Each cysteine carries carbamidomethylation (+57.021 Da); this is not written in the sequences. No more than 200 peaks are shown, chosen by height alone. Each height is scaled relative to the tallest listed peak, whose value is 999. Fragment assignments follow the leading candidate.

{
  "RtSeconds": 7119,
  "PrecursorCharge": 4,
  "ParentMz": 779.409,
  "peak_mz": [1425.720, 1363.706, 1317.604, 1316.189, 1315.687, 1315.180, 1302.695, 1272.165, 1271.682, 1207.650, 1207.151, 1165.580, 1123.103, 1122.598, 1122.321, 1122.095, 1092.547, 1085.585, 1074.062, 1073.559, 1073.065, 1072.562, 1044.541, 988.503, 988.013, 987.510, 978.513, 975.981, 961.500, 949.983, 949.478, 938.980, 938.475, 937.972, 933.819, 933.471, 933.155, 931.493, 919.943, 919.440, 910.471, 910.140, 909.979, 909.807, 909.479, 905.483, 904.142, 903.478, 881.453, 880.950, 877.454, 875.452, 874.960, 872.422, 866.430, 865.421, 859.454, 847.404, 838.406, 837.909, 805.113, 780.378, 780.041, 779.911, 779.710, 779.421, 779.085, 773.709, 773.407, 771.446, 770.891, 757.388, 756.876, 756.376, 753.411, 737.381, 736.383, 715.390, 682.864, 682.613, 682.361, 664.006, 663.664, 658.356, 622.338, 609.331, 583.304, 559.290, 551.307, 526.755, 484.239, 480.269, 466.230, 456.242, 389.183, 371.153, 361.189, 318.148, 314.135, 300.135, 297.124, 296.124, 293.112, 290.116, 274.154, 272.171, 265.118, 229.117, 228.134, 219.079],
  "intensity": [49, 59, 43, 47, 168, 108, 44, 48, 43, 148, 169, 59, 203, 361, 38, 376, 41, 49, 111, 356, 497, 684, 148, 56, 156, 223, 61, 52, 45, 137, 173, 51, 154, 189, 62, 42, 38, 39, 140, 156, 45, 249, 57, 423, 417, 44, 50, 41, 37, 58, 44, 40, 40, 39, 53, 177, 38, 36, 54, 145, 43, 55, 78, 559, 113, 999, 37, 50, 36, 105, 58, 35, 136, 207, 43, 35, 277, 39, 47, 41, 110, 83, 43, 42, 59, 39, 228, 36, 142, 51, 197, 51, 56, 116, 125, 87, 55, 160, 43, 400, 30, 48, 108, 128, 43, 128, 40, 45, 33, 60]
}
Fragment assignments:
272.171  y2
480.269  y4
551.307  y5
622.338  y6
736.383  y7
865.421  y8
978.513  y9
1092.547  y10
1302.695  y12
909.479  y16^2
937.972  y17^2
987.510  y18^2
1072.562  y20^2
715.390  y20^3
1122.095  y21^2
1207.151  y23^2
805.113  y23^3
1271.682  y24^2
1315.180  y25^2
1363.706  y26^2
933.155  y27^3
318.148  b3
389.183  b4
872.422  b9
847.404  y8-H2O
961.500  y9-NH3
300.135  b3-H2O
361.189  a4
219.079  internal SM
228.134  internal LN
290.116  internal SMA
296.124  internal PSE-H2O
314.135  internal PSE
371.153  internal PSEG
484.239  internal PSEGL
583.304  internal PSEGLV
737.381  y7 isotope
866.430  y8 isotope
909.979  y16^2 isotope
938.475  y17^2 isotope
938.980  y17^2 2nd isotope
988.013  y18^2 isotope
1073.065  y20^2 isotope
1073.559  y20^2 2nd isotope
1074.062  y20^2 3rd isotope
1122.598  y21^2 isotope
1123.103  y21^2 2nd isotope
1207.650  y23^2 isotope
1315.687  y25^2 isotope
1316.189  y25^2 2nd isotope
Peptide candidates:
* VSMAPSEGLVGLVGTREEPLNLENAAAHPR, very high, 99%
Modifications: none; Elemental formula: C133H220N40O44S; Theoretical neutral mass: 3113.5928 Da; Matched intensity: 55%; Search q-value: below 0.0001; Protein match: phosphoenolpyruvate--protein phosphotransferase (ptsP, G3XD36); Protein's organism: Pseudomonas aeruginosa; Observed mass: 3113.607 Da; Order not shown by the fragments: V1-M3, G8-L9, G11-L12, T15-E18, P19-L20, A27-H28, P29-R30

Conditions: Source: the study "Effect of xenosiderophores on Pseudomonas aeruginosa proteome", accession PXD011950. Organism(s): Pseudomonas aeruginosa PAO1. Cells lysed by sonication; protein precipitated with ammonium acetate in methanol, reduced, alkylated and digested with trypsin; nanoLC-MS/MS on an EASY-nLC 1000 with a Q Exactive Plus, label-free shotgun proteomics. The sample: strain: PAO1; material: cell lysate; medium: iron-starvation medium. Digestion: trypsin.